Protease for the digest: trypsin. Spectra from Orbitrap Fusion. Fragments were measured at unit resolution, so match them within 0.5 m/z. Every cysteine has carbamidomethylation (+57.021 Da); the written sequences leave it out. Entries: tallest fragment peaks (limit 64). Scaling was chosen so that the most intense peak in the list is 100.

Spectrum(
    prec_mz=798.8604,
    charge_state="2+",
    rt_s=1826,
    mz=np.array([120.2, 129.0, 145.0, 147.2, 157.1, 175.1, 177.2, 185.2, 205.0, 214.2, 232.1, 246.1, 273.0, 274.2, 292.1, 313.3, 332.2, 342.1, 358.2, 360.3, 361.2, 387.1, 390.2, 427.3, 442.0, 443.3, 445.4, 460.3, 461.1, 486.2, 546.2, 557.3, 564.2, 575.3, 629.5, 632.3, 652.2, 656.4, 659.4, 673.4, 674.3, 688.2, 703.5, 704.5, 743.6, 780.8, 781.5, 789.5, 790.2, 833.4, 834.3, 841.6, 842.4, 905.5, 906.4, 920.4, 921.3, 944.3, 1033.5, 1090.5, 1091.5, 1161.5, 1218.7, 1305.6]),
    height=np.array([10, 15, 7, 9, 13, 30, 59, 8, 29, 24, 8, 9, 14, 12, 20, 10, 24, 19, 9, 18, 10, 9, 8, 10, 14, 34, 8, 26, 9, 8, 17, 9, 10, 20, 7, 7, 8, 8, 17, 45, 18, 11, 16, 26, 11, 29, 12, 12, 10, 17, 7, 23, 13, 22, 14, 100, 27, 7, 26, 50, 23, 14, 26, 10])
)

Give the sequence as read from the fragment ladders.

Precursor record: m/z 798.8604 | charge 2+ | neutral mass 1595.706 Da.

y series, reading in from the C-terminus, initial value water plus a proton (19.018):
y1 147.2: +128.2 = K/Q
y3 332.2: +185.0 = tentatively A + N, or G + K/Q, order unknown
y4 460.3: +128.1 = K/Q
y5 575.3: +115.0 = D
y7 833.4: +258.1 = maybe E + E
y8 920.4: +87.0 = S
y9 1033.5: +113.1 = L/I
y10 1090.5: +57.0 = G
y11 1161.5: +71.0 = A
y12 1218.7: +57.2 = G
y13 1305.6: +86.9 = S
Taking the last y ion from MH+ leaves 291.1 = tentatively C(+57.02) + M, or K/Q + Y, order unknown

b fragments, read from the N-terminus, starting with one proton (1.007):
b2 205.0: +204.0 = tentatively F + G, or G + M(+15.99), order unknown
b3 292.1: +87.1 = S
b? 564.2: +272.1 = residues left unassigned

These steps get as far as <gap 204.0>SSGAGLS<gap 258.1>D(K/Q)<gap 185.0>(K/Q), leaving the gaps open. Any L could be I.

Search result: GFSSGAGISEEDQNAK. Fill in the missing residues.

The gap of 204.0 is GF, calculated 204.090.
The gap of 258.1 is EE, calculated 258.085.
The gap of 185.0 is NA, calculated 185.080.
The peptide's calculated mass is 1595.706 Da.

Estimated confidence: 99%
Annotated peaks: 120.2: imm F, 147.2: y1, 177.2: a2, 205.0: b2, 292.1: b3, 332.2: y3, 443.3: y4-NH3, 460.3: y4, 557.3: y5-H2O, 564.2: b7, 575.3: y5, 659.4: b8-H2O, 833.4: y7, 834.3: y7 M+1, 920.4: y8, 921.3: y8 M+1, 1033.5: y9, 1090.5: y10, 1091.5: y10 M+1, 1161.5: y11, 1218.7: y12, 1305.6: y13